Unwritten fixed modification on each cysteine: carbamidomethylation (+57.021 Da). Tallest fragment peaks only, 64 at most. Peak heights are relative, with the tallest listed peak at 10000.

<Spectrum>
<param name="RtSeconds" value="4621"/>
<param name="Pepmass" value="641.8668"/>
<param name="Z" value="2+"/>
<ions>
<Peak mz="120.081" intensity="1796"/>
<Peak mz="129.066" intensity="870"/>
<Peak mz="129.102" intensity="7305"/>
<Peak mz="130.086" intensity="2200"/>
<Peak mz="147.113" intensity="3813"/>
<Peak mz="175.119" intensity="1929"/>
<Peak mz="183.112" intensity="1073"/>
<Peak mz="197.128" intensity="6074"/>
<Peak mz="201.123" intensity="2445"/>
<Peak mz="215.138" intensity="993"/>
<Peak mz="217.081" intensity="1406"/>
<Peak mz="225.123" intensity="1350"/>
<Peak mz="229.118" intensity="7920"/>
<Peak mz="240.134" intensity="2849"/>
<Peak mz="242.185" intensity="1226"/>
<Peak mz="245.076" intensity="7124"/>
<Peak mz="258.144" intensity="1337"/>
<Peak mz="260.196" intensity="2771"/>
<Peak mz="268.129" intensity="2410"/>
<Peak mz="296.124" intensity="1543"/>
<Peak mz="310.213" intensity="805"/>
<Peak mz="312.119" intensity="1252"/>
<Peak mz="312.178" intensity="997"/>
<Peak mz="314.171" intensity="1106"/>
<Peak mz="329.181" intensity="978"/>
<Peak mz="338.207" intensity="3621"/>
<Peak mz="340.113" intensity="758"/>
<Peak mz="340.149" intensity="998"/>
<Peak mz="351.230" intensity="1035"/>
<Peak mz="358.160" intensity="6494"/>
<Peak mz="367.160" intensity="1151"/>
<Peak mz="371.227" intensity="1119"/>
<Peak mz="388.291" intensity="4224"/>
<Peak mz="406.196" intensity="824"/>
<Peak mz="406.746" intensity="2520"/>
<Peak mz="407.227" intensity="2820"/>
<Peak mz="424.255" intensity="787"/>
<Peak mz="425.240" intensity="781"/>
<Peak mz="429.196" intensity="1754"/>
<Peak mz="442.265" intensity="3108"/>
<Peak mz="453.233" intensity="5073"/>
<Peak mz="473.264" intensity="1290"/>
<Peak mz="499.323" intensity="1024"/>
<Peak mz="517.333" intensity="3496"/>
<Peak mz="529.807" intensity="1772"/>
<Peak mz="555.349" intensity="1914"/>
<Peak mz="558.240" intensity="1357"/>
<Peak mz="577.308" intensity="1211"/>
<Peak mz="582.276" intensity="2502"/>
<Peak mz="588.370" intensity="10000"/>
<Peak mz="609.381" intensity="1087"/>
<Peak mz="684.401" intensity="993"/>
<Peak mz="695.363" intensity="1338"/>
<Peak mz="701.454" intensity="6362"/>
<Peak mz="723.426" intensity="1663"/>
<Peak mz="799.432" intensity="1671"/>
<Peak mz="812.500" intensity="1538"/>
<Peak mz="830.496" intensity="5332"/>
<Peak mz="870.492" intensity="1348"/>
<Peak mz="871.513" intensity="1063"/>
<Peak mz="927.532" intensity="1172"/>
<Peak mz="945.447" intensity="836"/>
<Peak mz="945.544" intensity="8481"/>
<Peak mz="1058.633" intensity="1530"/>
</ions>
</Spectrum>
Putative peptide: [Gln->pyro-Glu]-QILDELAEKLK
Confidence: very high
Mods: cyclisation to pyroglutamate on the N-terminus
Mass error: +0.8 ppm
Share of listed intensity explained: 72%
Backbone bonds with an ion: 9 of 10
Precursor neutral mass: 1281.719 Da
Residues whose order the peaks leave open: Q1-I2
Fragment assignments: [(588.370, "y5"), (229.118, "int LD"), (129.102, "y1-H2O"), (245.076, "int DE"), (358.160, "int LDE"), (701.454, "y6"), (197.128, "a2"), (830.496, "y7"), (453.233, "b4"), (388.291, "y3"), (147.113, "y1"), (338.207, "b3"), (517.333, "y4"), (442.265, "int LAEK"), (240.134, "int EK-H2O"), (260.196, "y2"), (406.746, "y7-H2O++"), (582.276, "b5"), (201.123, "int LD-CO"), (130.086, "y1-NH3"), (529.807, "y9++"), (429.196, "int DELA"), (217.081, "int DE-CO"), (225.123, "b2"), (695.363, "b6"), (258.144, "int EK"), (473.264, "y8++"), (242.185, "y2-H2O"), (371.227, "int EKL"), (314.171, "int ELA"), (351.230, "y6++"), (499.323, "y4-H2O"), (340.149, "int LDE-H2O"), (329.181, "int AEK"), (310.213, "a3"), (425.240, "a4")]

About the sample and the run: The origin of the sample is Homo sapiens. Fragmentation technique: HCD.